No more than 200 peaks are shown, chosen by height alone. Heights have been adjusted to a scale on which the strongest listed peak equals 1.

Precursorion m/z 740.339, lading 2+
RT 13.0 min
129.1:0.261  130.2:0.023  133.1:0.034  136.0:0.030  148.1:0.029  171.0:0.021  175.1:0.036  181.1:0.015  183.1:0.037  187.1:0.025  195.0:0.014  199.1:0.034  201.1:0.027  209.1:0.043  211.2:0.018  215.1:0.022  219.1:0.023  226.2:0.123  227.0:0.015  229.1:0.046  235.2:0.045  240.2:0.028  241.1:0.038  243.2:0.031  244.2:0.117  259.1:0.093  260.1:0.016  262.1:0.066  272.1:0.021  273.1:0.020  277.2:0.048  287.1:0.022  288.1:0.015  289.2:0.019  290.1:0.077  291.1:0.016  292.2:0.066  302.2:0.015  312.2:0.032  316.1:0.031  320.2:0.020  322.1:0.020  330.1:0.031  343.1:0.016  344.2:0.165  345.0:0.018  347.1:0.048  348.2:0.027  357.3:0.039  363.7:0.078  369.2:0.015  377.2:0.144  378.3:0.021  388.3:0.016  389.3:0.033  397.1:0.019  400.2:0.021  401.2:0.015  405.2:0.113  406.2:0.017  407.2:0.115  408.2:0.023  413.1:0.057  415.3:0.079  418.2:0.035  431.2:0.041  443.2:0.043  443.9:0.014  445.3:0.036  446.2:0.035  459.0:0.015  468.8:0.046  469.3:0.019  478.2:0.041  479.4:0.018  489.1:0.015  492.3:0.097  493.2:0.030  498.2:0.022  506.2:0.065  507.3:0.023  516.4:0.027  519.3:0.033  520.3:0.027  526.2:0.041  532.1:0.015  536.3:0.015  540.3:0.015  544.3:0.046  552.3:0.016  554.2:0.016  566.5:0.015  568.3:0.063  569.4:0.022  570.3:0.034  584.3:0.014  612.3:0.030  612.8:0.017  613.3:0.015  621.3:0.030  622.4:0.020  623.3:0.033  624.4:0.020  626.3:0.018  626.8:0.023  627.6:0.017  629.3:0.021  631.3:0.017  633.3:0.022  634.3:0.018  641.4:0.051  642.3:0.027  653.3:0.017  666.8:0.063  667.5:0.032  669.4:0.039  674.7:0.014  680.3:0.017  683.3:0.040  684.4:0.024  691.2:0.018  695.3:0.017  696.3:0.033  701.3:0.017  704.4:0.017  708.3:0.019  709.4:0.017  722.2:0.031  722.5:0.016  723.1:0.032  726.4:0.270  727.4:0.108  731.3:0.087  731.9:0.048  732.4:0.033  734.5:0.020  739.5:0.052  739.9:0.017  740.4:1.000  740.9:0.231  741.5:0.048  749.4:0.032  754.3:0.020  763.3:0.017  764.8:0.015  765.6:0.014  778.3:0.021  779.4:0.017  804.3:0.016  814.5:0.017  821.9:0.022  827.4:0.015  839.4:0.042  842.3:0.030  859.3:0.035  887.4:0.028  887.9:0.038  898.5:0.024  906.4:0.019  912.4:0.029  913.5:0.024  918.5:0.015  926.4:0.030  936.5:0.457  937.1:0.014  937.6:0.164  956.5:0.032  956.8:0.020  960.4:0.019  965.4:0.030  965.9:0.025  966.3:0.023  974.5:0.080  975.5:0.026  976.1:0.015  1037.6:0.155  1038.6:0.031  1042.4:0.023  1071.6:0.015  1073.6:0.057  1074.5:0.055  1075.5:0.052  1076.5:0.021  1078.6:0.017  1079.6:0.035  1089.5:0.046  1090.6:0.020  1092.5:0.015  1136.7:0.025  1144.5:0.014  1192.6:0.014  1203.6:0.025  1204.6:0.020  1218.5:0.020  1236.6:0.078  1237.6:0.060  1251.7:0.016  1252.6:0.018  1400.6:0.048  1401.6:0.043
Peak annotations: 136.0 [immonium Y], 148.1 [y1], 226.2 [b2-H2O], 244.2 [b2], 259.1 [y2-H2O], 277.2 [y2], 389.3 [b3-H2O], 405.2 [y3], 406.2 [y3 13C], 407.2 [b3], 408.2 [b3 13C], 478.2 [a4], 506.2 [b4], 507.3 [b4 13C], 568.3 [y4], 569.4 [y4 13C], 621.3 [b5], 666.8 [b10^2+], 749.4 [b6], 912.4 [b7], 956.5 [y7-H2O], 974.5 [y7], 975.5 [y7 13C], 1073.6 [y8], 1075.5 [b8], 1076.5 [b8 13C], 1203.6 [b9], 1204.6 [b9 13C], 1236.6 [y9], 1237.6 [y9 13C]
Candidate: DKYVDQYYKEE - almost certain, 99%
Mods: none | Elemental formula: C67H94N14O24 | Cleavages seen: 9 of 10 | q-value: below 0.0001 | Species: Nitrosopumilus maritimus | Order not fixed by the main ion series: D1-K2

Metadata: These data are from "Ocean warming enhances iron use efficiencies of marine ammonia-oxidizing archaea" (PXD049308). Taxon: Nitrosopumilus maritimus SCM1. Conditions of this sample: strain: SCM1; material: whole cells; medium: trace metal clean medium with 1 mM ammonia. Protease for the digest: trypsin. MS used: Orbitrap Fusion. Fragment masses are of low resolution, good to about 0.5 m/z.